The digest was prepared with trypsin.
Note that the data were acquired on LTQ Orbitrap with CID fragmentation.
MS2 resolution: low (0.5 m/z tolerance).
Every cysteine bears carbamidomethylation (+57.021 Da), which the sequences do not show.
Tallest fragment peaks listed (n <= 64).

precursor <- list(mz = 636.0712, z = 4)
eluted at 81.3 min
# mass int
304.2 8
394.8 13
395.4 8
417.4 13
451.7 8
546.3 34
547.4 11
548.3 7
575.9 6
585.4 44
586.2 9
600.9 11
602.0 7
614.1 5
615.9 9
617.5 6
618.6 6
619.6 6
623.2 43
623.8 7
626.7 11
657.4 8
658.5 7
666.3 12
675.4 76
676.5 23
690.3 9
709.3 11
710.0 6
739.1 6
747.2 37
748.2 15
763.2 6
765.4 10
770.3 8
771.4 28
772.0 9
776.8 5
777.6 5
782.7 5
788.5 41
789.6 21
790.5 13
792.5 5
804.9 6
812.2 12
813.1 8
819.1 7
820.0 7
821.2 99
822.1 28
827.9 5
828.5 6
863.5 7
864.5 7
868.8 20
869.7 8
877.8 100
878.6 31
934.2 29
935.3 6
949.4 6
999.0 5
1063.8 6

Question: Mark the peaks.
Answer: y2 +ER = 304.2, y3 +I = 417.4, y4 +E = 546.3, y5 +E = 675.4, y6 +I = 788.5, y6 2+ = 394.8, b11 2+ = 575.9, b13 2+ +DI = 690.3, b14 2+ +D = 747.2, b15 2+ +F = 821.2, b16 2+ +L = 877.8, b17 2+ +I = 934.2, y5-H2O = 657.4, b15-H2O 2+ = 812.2, y20 3+ or y6-NH3 = 771.4, y4 13C = 547.4, y5 13C = 676.5, y6 13C = 789.6

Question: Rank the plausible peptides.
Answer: MVISNPAATHQDIDFLIEEIER (99%)